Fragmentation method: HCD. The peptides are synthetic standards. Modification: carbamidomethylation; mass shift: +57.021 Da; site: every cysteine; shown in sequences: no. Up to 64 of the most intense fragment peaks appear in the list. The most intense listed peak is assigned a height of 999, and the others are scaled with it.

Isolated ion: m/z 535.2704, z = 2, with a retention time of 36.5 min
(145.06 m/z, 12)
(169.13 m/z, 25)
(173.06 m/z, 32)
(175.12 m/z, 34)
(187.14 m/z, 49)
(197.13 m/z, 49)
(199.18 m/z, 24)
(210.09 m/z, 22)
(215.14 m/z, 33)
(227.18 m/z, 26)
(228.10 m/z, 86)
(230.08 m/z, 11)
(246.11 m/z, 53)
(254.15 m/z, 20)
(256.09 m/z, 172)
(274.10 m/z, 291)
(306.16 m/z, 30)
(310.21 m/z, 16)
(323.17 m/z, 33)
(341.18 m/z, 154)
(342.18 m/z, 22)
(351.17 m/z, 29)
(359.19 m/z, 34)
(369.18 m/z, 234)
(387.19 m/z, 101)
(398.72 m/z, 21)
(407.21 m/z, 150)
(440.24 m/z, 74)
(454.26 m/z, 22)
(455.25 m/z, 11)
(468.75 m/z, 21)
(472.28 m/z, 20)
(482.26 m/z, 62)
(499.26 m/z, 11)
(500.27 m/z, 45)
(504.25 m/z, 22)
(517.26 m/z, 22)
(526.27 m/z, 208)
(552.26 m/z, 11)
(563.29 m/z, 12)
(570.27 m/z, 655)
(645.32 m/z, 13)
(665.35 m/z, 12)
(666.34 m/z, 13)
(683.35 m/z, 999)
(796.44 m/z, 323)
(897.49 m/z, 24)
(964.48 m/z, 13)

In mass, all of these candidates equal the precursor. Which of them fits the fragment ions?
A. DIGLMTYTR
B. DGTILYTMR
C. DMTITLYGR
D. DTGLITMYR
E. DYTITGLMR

Final answer: B, DGTILYTMR. b and y ions with a match: 1 for A, 13 for B, 1 for C, 9 for D and 2 for E.

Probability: 99%
Labelled peaks: 145.06 -> a2, 173.06 -> b2, 175.12 -> y1, 187.14 -> internal TI-CO, 197.13 -> internal TI-H2O, 199.18 -> internal IL-CO, 215.14 -> internal TI, 227.18 -> internal IL, 246.11 -> a3, 256.09 -> b3-H2O, 274.10 -> b3, 306.16 -> y2, 342.18 -> y5++, 359.19 -> a4, 369.18 -> b4-H2O, 387.19 -> b4, 398.72 -> y6++, 407.21 -> y3, 440.24 -> y7-H2O++, 468.75 -> y8-H2O++, 472.28 -> a5, 482.26 -> b5-H2O, 500.27 -> b5, 526.27 -> prec-H2O++, 552.26 -> y4-H2O, 570.27 -> y4, 645.32 -> b6-H2O, 665.35 -> y5-H2O, 683.35 -> y5, 796.44 -> y6, 897.49 -> y7